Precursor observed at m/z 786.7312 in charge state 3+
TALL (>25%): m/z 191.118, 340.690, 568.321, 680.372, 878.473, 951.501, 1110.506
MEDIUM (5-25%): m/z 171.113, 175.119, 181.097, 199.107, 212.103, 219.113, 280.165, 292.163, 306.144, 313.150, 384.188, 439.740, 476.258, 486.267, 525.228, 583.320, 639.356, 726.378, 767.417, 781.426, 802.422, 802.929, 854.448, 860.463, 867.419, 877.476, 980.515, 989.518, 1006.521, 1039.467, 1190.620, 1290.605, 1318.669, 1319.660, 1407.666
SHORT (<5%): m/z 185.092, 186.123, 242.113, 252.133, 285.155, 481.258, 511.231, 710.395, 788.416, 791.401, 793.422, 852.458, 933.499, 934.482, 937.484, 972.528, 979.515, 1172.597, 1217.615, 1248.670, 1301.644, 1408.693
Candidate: AGDPPSPSASTAAPTVPSGAAPAGPAR
Conf.: very likely, 90%
Runners-up: none found
Cleavages seen: 10 of 26
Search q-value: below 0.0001
Protein match: Phosphatidylinositol phosphate synthase (FRAAL2132, Q0RNV5)
Residues: 201-227
Protein's organism: Frankia alni
Peak annotations:
175.119 y1
242.113 PSG internal
313.150 PSGA internal
384.188 PSGAA internal
476.258 y11²⁺
525.228 b6
568.321 y6
639.356 y7
710.395 y8
767.417 y9
854.448 y10
933.499 y11-H2O
934.482 y11-NH3
951.501 y11
1039.467 b12
1110.506 b13
1248.670 y14
1290.605 b15-H2O
1407.666 b16

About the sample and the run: The sample comes from Frankia alni ACN14a. Sample conditions: strain: ACN14a. Protein cleavage by trypsin. Tandem mass spectra were obtained on Q Exactive.